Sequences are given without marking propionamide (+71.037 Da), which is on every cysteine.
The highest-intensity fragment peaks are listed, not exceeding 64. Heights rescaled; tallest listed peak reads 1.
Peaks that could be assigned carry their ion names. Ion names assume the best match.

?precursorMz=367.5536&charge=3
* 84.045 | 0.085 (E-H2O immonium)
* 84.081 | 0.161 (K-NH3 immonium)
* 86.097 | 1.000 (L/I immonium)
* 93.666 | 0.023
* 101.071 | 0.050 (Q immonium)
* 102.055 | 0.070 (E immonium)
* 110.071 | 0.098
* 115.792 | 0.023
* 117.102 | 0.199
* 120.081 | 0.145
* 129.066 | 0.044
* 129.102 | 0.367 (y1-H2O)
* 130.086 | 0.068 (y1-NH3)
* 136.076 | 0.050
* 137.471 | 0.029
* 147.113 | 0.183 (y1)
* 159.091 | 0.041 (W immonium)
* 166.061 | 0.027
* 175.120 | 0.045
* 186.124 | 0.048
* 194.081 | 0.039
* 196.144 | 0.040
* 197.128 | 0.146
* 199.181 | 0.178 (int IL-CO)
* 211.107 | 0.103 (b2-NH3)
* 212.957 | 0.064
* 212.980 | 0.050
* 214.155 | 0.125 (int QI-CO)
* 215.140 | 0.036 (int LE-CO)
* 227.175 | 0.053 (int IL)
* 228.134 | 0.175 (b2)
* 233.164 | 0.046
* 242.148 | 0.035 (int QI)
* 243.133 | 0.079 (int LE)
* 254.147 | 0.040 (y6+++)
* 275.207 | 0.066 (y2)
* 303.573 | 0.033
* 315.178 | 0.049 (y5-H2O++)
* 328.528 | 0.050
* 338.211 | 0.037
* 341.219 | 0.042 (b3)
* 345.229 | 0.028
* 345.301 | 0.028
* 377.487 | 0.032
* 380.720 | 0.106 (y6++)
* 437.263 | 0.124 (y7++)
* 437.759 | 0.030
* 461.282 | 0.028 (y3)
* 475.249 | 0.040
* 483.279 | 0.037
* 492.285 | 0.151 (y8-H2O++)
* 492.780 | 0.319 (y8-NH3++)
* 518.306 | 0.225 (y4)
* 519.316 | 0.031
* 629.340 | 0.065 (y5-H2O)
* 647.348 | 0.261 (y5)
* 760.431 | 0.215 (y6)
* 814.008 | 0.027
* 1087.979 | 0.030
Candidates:
* VQILEGWKK - 0.99
Formula: C52H85N13O13
Theoretical neutral mass: 1099.6390 Da
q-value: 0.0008
From protein: NAD(P)H dehydrogenase [quinone] 1 (NQO1, A0AAA9TJ11)
Species: Bos taurus
Measured neutral mass: 1099.639 Da

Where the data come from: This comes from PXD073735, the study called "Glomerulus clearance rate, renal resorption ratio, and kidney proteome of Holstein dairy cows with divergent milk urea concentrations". Material from Bos taurus was analysed. For digestion, trypsin was used. Source instrument: Q Exactive HF.